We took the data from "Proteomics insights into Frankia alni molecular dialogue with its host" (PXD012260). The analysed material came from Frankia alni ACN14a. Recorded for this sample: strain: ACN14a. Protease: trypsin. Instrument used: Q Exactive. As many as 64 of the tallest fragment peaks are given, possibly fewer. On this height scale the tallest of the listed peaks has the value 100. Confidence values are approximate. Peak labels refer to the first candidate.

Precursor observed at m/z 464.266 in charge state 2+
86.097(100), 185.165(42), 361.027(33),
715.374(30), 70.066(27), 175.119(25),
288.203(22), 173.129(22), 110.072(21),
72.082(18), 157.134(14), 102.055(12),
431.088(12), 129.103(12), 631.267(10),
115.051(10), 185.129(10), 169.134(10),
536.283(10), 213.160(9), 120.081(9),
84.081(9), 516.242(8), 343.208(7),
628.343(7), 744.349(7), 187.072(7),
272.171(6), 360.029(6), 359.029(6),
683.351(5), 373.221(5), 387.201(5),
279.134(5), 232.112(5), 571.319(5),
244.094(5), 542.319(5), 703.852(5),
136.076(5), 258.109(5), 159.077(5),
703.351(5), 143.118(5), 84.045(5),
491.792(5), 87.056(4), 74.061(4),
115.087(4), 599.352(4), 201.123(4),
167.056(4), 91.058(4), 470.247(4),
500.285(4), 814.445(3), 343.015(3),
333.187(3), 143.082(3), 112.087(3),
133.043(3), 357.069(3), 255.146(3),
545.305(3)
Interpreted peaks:
- 175.119: y1
- 288.203: y2
- 500.285: y4
- 571.319: y5
- 715.374: y7
- 814.445: y8
- 213.160: b2
- 185.165: a2
- 159.077: internal SA
- 70.066: Imm-P
- 72.082: Imm-V
- 86.097: Imm-L/I
- 112.087: Imm-R-NH3
Putative peptide: IVGSAPDLR
Chance of being right: 0.99
PTMs: none
Calculated monoisotopic mass: 926.5185 Da
Explained intensity: 44%
Bonds covered: 6 of 8
Protein: Serine-threonine protein kinase (FRAAL6745, Q0RB20)
Residues: 251-259
Taxon: Frankia alni
Order not shown by the fragments: G3-S4, P6-D7
Apparently also in the isolation window: LAIDEPDR, 2+, precursor 464.74. Ions: b2 185.129, y3 387.201, y4 516.242, y5 631.267, y6 744.349